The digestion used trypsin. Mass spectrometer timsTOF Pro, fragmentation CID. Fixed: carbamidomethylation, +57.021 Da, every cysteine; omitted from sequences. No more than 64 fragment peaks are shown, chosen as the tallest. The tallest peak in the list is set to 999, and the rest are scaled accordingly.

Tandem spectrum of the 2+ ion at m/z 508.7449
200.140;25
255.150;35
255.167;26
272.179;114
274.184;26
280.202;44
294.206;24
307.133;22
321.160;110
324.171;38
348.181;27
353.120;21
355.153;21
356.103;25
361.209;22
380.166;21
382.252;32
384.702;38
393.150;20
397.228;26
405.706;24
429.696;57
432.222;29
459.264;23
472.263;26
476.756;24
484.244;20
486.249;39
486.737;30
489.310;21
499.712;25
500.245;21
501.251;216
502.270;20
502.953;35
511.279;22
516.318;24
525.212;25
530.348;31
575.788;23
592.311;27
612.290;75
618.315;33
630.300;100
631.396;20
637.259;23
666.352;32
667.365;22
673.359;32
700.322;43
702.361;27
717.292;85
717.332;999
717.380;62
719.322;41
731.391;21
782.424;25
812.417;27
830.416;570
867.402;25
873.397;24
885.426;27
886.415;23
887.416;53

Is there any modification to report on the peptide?
No modification to report.

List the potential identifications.
WISEYYR 0.90

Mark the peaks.
ion	m/z
a2	272.179
y4-17^2+	307.133
y2-17	321.160
y3	501.251
y4	630.300
y5	717.332
y6	830.416

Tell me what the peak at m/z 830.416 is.
The signal at m/z 830.416 is annotated y6: the last 6 residues (ISEYYR), charge 1+.

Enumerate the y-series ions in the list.
y3, y4, y5 and y6.